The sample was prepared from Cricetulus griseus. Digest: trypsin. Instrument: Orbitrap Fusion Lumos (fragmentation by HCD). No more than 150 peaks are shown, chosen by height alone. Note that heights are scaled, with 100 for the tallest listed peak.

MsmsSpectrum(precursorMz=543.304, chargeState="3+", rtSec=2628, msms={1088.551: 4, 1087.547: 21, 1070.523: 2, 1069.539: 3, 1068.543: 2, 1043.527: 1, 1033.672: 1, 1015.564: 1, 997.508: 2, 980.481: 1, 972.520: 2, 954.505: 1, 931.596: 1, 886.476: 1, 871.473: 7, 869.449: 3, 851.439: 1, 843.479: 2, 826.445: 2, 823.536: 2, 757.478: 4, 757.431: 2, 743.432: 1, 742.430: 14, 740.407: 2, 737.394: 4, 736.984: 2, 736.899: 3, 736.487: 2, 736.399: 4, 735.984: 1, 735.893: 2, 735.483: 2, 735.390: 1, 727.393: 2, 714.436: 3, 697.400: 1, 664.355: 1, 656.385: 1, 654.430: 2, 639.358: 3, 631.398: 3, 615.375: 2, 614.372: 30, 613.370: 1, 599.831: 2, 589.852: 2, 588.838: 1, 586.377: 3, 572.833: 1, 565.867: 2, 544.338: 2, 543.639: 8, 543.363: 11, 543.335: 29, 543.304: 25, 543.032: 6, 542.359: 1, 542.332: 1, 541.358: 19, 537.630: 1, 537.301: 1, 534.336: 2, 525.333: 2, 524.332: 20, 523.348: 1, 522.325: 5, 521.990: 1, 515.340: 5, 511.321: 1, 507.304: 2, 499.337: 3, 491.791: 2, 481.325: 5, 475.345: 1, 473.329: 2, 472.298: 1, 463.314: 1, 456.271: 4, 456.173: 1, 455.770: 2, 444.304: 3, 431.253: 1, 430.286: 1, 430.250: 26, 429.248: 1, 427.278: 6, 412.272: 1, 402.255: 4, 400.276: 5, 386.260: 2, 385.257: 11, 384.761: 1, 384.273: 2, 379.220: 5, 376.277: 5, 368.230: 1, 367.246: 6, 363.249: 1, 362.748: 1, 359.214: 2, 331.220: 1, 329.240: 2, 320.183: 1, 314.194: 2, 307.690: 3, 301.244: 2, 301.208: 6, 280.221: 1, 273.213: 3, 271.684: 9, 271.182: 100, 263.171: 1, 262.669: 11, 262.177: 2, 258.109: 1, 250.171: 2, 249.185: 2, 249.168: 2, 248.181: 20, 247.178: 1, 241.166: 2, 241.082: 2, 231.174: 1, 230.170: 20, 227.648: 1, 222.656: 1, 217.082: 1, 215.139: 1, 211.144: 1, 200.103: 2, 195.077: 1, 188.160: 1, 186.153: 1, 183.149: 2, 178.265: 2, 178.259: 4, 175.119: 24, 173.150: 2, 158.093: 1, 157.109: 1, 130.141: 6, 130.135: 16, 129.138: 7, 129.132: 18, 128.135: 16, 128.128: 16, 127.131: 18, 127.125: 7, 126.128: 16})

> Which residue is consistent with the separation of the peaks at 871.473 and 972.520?
Subtraction gives 101.047, which matches the residue mass of threonine (T) (101.048).

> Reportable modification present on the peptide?
Yes, specifically a TMT 6/10/11-plex tag on the N-terminus.

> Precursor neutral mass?
It is 1626.890 Da, since (m/z − 1.00728) × 3 gives that value.

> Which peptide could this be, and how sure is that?
[+229.1629]-AELAQETDPLRR
Certainty: 99%

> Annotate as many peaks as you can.
y1 175.119
y2 331.220
y3 444.304
y3^2 222.656
y4 541.358
y4^2 271.182
y5 656.385
y6 757.431
y6^2 379.220
y7 886.476
y10^2 599.831
y11^2 664.355
b1 301.208
b2 430.250
b4 614.372
b5 742.430
b6 871.473
b7 972.520
b8 1087.547
b11^2 727.393
y1-H2O 157.109
y1-NH3 158.093
y2-NH3 314.194
y3-NH3 427.278
y4-H2O 523.348
y4-NH3 524.332
y4-NH3^2 262.669
y5-NH3 639.358
y5-NH3^2 320.183
y6-NH3 740.407
y7-NH3 869.449
y8-NH3 997.508
y9-NH3 1068.543
b7-H2O 954.505
b8-H2O 1069.539
b8-NH3 1070.523
a1 273.213
a2 402.255
a3 515.340
a4 586.377
a5 714.436
a6 843.479
prec-H2O^3 537.301
prec^3 543.304
internal PL-CO 183.149
internal AQ 200.103
internal PL 211.144
internal TD 217.082
internal QE 258.109
internal PLR 367.246
whole tag 230.170
reporter 126.128
reporter 127.125
reporter 127.131
reporter 128.128
reporter 128.135
reporter 129.132
reporter 129.138
reporter 130.135
reporter 130.141
whole tag isotope 231.174
y4-NH3^2 isotope 263.171
y4^2 isotope 271.684
b2 isotope 431.253
y4-NH3 isotope 525.333
prec-H2O^3 isotope 537.630
y4 isotope 542.359
prec^3 isotope 543.639
b4 isotope 615.375
b5 isotope 743.432
b8 isotope 1088.551

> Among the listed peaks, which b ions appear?
b1, b2, b4, b5, b6, b7, b8 and b11.

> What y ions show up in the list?
y1, y2, y3, y4, y5, y6, y7, y10 and y11.

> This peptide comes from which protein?
DNA polymerase (Pold1, A0A8C2LHP4), residues 668 to 679; the same sequence is also encoded elsewhere (other genes: 1).

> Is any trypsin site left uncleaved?
Total missed: 1 (after R11).